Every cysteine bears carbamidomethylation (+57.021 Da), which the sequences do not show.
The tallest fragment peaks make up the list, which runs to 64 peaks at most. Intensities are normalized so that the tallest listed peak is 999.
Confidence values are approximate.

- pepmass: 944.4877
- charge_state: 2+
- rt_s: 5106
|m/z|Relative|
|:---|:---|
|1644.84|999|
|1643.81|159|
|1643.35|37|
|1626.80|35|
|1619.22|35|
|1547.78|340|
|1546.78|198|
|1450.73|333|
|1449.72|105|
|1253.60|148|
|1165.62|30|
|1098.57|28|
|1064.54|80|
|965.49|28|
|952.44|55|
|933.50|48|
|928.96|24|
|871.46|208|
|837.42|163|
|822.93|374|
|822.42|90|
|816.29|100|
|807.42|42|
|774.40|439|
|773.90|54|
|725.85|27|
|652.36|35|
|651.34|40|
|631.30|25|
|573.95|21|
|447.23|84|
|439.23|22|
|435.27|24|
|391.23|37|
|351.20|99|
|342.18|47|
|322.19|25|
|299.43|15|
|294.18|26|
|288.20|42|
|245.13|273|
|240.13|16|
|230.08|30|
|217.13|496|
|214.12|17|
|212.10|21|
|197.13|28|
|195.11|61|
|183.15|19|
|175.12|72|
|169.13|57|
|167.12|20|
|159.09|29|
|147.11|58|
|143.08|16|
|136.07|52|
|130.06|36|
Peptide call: FPPPPVTSIDWSNVGFK
Estimated confidence: 0.99
PTMs: none
Formula: C91H130N20O24
Precursor mass error: +2.2 ppm
Taxon: Sordaria macrospora
Observed mass: 1886.961 Da
Order taken from the database: F1-P2, P5-V6, T7-I9, S12-V14
Annotation: y1 at 147.11, imm. W at 159.09, a2 at 217.13, b2 at 245.13, y2 at 294.18, b3 at 342.18, y3 at 351.20, int(PPPV) at 391.23, b4 at 439.23, y6 at 651.34, y14(2+) at 773.90, y15(2+) at 822.42, y7 at 837.42, y8 at 952.44, y11 at 1253.60, y13 at 1449.72, y14 at 1546.78, y14 iso1 at 1547.78, y15-17 at 1626.80, y15 at 1643.81

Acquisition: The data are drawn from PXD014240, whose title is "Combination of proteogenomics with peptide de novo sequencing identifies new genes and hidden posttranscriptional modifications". Biological source: Sordaria macrospora. Enzyme used for proteolysis: trypsin.